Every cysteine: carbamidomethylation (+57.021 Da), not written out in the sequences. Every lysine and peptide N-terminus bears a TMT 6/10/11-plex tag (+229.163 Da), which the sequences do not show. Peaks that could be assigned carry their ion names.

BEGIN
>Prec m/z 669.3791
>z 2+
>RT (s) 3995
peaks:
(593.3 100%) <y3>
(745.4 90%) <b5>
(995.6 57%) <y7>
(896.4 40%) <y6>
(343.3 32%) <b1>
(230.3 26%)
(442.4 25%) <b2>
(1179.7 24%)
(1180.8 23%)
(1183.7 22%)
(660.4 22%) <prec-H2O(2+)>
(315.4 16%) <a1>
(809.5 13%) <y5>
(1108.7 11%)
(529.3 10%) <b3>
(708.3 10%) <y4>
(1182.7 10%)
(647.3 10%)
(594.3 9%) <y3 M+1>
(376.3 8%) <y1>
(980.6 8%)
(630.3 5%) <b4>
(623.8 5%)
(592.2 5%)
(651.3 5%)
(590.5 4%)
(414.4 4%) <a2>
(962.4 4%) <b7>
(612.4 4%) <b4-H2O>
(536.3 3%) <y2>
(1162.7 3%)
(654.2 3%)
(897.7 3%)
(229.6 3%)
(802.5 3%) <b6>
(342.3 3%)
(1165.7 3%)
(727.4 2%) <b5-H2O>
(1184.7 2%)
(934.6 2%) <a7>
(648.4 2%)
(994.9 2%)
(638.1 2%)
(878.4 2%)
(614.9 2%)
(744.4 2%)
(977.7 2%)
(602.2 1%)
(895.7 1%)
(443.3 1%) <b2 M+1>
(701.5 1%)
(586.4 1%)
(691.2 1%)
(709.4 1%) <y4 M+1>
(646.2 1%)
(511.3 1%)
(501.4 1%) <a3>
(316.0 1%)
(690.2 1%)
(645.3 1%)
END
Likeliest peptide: IVSTDGCK
Probability: 99%
Modified residues: only the fixed ones
Precursor error: +0.8 ppm
Intensity explained: 70%
Cleavages seen: 7 of 7
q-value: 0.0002
From protein: Membrane-associated protein (PAPYR_1043, A0ABQ8UVC9)
Location: 973-980
Organism: Paratrimastix pyriformis

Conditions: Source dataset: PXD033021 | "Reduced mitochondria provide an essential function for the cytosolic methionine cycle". Sample origin: Paratrimastix pyriformis. Experimental condition: material: cells; tmt channels: differential centrifugation subcellular fractions (LOPIT). Peptides were produced with trypsin as the protease. Instrument: Orbitrap Fusion (fragmentation by CID). Low-resolution MS/MS; allow 0.5 m/z on fragment masses.